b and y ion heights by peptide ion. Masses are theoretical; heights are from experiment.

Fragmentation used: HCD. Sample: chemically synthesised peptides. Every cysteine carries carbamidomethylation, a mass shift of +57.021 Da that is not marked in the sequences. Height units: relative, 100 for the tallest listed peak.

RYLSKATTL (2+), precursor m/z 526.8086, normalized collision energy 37
648.383[100] = b5
233.150[77] = y2
520.288[73] = b4
719.420[65] = b6
433.256[38] = b3
360.214[34] = b6++
820.468[29] = b7
410.737[25] = b7++
132.102[20] = y1
461.261[14] = b8++
320.172[11] = b2
921.515[5] = b8
324.695[4] = b5++
334.197[4] = y3

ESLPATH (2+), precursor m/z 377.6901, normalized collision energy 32
156.077[100] = y1
425.214[89] = y4
257.124[67] = y2
213.111[60] = y4++
328.162[35] = y3
217.082[10] = b2
538.298[5] = y5
625.330[1] = y6

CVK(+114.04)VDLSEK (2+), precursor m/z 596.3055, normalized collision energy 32
932.505[100] = y7
690.367[81] = y6
591.298[59] = y5
476.271[43] = y4
363.187[32] = y3
502.244[32] = b3
260.106[28] = b2
147.113[27] = y1
276.155[16] = y2
466.756[16] = y7++
516.290[11] = y8++
1031.573[8] = y8
601.313[7] = b4
716.340[6] = b5
829.424[5] = b6
916.456[3] = b7
1045.498[2] = b8